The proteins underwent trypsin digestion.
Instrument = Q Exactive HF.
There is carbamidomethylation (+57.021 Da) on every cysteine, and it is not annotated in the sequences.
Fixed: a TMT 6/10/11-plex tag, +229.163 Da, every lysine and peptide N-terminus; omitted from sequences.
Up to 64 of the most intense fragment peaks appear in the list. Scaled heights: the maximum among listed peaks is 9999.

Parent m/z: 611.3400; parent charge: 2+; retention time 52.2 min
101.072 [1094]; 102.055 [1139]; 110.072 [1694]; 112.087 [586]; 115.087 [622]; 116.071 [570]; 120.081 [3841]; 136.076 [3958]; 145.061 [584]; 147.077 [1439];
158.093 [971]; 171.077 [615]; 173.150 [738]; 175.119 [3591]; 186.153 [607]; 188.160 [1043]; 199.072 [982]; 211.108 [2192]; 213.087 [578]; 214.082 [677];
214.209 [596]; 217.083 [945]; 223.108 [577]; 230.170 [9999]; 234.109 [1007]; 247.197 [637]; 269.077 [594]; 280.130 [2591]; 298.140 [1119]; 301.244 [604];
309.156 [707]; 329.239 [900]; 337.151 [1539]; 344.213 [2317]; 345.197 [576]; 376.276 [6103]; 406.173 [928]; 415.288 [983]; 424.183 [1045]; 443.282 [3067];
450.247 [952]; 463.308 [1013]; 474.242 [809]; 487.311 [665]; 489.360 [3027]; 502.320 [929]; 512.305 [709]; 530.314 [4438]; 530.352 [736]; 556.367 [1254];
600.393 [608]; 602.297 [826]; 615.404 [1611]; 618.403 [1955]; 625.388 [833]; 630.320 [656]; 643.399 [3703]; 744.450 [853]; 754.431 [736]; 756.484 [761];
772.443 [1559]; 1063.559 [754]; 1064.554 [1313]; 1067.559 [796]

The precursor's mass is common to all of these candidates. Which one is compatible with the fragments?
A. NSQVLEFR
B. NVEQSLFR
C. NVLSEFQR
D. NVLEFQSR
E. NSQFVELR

Candidate C, NVLSEFQR. Matches among the b and y ions: 2 for A, 3 for B, 7 for C, 4 for D and 2 for E.

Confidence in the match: 90%
Peaks accounted for:
- imm(Q), 101.07
- imm(E), 102.06
- imm(R-NH3), 112.09
- imm(F), 120.08
- y1-NH3, 158.09
- y1, 175.12
- whole tag, 230.17
- b1, 344.21
- a2, 415.29
- b2, 443.28
- y3, 450.25
- b3, 556.37
- a4, 615.40
- b4-H2O, 625.39
- b4, 643.40
- a5, 744.45
- b5-H2O, 754.43
- b5, 772.44